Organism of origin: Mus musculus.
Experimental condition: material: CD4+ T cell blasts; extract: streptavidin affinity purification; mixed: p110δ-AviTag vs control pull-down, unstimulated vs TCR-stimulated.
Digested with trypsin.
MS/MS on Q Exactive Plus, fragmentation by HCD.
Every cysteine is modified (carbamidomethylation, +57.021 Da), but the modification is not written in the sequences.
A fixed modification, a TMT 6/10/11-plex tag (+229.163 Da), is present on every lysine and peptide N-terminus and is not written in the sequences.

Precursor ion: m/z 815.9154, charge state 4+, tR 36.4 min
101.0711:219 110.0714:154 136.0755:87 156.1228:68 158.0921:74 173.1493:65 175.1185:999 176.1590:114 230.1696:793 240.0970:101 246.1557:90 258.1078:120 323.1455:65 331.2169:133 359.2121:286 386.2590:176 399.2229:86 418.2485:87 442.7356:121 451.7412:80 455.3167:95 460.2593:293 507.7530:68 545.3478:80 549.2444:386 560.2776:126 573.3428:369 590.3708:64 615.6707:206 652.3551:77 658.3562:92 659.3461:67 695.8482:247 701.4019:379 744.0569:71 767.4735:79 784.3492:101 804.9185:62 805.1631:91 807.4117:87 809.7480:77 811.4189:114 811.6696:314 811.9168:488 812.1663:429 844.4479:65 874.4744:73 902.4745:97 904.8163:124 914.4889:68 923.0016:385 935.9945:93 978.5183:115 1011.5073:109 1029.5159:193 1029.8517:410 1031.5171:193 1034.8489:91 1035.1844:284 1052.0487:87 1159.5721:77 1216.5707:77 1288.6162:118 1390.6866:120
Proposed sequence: ETLQNSEQEQPKPNTGKDCVDR
Chance of being right: 90%
Lower-ranked matches: none
Modifications: only the fixed ones | Formula: C127[13C]12H229N36[15N]3O48S | Monoisotopic mass: 3259.6712 Da | Precursor mass error: -11.8 ppm | Share of listed intensity explained: 75% | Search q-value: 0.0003 | Protein's organism: Mus musculus | Observed mass: 3259.632 Da | Order taken from the database: N5-S6, P13-D18, C19-D21
Annotation:
101.0711 219 immonium Q
110.0714 154 n/a
136.0755 87 n/a
156.1228 68 n/a
158.0921 74 y1-NH3
173.1493 65 n/a
175.1185 999 y1
176.1590 114 n/a
230.1696 793 intact tag
240.0970 101 internal-EQ-H2O
246.1557 90 n/a
258.1078 120 internal-EQ
323.1455 65 n/a
331.2169 133 a1
359.2121 286 b1
386.2590 176 n/a
399.2229 86 n/a
418.2485 87 n/a
442.7356 121 n/a
451.7412 80 n/a
455.3167 95 internal-PK
460.2593 293 b2
507.7530 68 n/a
545.3478 80 a3
549.2444 386 y4
560.2776 126 n/a
573.3428 369 b3
590.3708 64 n/a
615.6707 206 y12+++
652.3551 77 n/a
658.3562 92 y13+++
659.3461 67 n/a
695.8482 247 y10++
701.4019 379 b4
744.0569 71 y15+++
767.4735 79 n/a
784.3492 101 n/a
804.9185 62 n/a
805.1631 91 n/a
807.4117 87 n/a
809.7480 77 n/a
811.4189 114 parent-H2O++++
811.6696 314 parent-NH3++++
811.9168 488 parent-NH3++++ isotope
812.1663 429 parent-NH3++++ 2nd isotope
844.4479 65 n/a
874.4744 73 y11++
902.4745 97 b6
904.8163 124 b18+++
914.4889 68 y12-NH3++
923.0016 385 y12++
935.9945 93 b12++
978.5183 115 y13-NH3++
1011.5073 109 n/a
1029.5159 193 b21+++
1029.8517 410 b21+++ isotope
1031.5171 193 b7
1034.8489 91 n/a
1035.1844 284 n/a
1052.0487 87 n/a
1159.5721 77 b8
1216.5707 77 n/a
1288.6162 118 b9
1390.6866 120 y10